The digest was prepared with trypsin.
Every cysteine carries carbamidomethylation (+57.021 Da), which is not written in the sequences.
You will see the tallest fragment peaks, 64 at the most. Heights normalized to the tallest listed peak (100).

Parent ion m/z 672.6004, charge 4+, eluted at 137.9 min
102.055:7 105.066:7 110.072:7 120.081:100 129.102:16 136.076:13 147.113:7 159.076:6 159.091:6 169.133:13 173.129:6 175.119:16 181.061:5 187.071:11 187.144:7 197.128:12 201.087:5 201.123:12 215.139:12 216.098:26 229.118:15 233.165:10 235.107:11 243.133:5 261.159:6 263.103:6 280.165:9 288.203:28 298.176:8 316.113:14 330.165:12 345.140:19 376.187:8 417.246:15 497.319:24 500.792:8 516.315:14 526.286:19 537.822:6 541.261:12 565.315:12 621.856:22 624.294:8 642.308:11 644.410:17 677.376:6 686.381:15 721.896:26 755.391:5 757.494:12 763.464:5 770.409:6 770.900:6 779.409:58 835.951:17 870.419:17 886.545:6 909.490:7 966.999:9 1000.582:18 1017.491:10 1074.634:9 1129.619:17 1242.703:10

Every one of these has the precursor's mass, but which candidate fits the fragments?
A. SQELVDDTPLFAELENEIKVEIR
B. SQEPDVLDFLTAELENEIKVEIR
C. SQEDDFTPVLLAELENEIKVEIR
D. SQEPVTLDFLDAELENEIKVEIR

Chosen: D (SQEPVTLDFLDAELENEIKVEIR).

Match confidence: secure, 99%
Assignments:
102.055 → imm E
120.081 → imm F
159.076 → internal DA-CO
169.133 → internal PV-CO
173.129 → internal VT-CO
175.119 → y1
187.071 → internal DA
187.144 → internal TL-CO
197.128 → internal PV
201.087 → internal AE
201.123 → internal VT
215.139 → internal TL
216.098 → b2
229.118 → internal LD
233.165 → internal FL-CO
235.107 → internal DF-CO
243.133 → internal EL
261.159 → internal FL
263.103 → internal DF
280.165 → internal PVT-H2O
288.203 → y2
298.176 → internal PVT
316.113 → internal DAE
330.165 → internal TLD
345.140 → b3
376.187 → internal LDF
417.246 → y3
500.792 → y8 2+
516.315 → y4
526.286 → internal PVTLD
541.261 → b5
565.315 → y9 2+
621.856 → y10 2+
624.294 → b6-H2O
642.308 → b6
644.410 → y5
677.376 → y11-H2O 2+
686.381 → y11 2+
721.896 → y12 2+
755.391 → b7
757.494 → y6
770.409 → y13-H2O 2+
770.900 → y13-NH3 2+
779.409 → y13 2+
835.951 → y14 2+
870.419 → b8
909.490 → y15 2+
966.999 → y16 2+
1000.582 → y8
1017.491 → b9
1129.619 → y9
1242.703 → y10